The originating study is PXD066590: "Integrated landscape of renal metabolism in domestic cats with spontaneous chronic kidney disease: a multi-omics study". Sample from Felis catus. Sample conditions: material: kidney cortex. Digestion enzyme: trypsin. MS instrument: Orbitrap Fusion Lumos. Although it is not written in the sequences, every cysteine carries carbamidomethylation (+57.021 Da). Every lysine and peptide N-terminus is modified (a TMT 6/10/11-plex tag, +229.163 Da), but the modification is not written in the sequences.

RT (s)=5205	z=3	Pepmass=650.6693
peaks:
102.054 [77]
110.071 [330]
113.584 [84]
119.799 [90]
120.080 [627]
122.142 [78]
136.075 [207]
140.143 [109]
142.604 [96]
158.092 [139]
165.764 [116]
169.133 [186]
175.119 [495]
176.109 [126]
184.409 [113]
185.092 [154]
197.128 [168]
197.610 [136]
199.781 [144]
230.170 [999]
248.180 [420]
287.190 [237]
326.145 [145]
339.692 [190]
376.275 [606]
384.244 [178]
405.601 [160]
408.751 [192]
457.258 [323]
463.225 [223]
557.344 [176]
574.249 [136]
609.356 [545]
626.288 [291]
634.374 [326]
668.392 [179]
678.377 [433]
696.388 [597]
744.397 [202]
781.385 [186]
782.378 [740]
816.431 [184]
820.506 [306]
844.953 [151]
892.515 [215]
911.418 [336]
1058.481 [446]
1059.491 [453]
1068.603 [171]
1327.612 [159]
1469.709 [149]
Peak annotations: y1+ +R at 175.119 | y4+ +SNS at 463.225 | y5+ +Y at 626.288 | y7+ +GV at 782.378 | y8+ +E at 911.418 | y9+ +F at 1058.481 | y13+ at 1469.709 | b1+ +G at 287.190 | b2+ +P at 384.244 | b4+ +PQ at 609.356 | b5+ +S at 696.388 | b7+ +PV at 892.515 | y1-NH3+ at 158.092 | b5-H2O+ at 678.377 | a5+ at 668.392 | internal PV-CO at 169.133 | internal SP at 185.092 | internal PV at 197.128 | imm. E at 102.054 | imm. F at 120.080 | imm. Y at 136.075 | cleaved tag at 230.170 | y9+ isotope at 1059.491
Proposed peptide: GPPQSPVFEGVYSNSR - 99%
PTMs: only the fixed ones
Theoretical neutral mass: 1948.9846 Da
Precursor error: +0.8 ppm
Share of listed intensity explained: 60%
Protein match: Sm domain-containing protein (ATXN2L, A0ABI7Z3K6)
Observed mass: 1948.986 Da
Order not fixed by the main ion series: P6-V7, G10-V11, S13-S15